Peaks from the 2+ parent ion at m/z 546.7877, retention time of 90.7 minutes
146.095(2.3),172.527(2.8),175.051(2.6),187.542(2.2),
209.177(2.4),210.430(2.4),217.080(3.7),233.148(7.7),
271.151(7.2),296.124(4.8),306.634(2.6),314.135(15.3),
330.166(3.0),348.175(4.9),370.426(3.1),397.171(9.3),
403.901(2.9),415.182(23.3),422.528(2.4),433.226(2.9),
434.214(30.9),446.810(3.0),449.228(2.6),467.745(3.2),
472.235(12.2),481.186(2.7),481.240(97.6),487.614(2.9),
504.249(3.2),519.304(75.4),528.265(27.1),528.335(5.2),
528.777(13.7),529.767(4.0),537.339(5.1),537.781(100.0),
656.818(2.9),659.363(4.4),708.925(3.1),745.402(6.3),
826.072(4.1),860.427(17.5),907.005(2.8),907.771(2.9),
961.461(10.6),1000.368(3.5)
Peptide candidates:
1) NRYLPTDTL (confidence 50%)
2) NYRPTLDTL (confidence 50%)
Measured neutral mass: 1091.561 Da
Fragment matches for the first candidate: 233.148 [y2], 348.175 [y3], 449.228 [y4], 659.363 [y6], 271.151 [b2], 434.214 [b3], 745.402 [b6], 860.427 [b7], 961.461 [b8], 481.240 [b8++], 330.166 [y3-H2O], 528.265 [y5-H2O], 472.235 [b8-H2O++], 537.781 [parent-H2O++], 296.124 [internal-PTD-H2O], 314.135 [internal-PTD], 415.182 [internal-PTDT]

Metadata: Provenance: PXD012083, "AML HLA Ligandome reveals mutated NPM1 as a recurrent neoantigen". Species: Homo sapiens. Conditions of this sample: material: peripheral blood mononuclear cells; clinical group: acute myeloid leukemia; extract: HLA-bound peptides (immunoprecipitation). Undigested sample; no protease applied. Fragmentation was carried out by CID.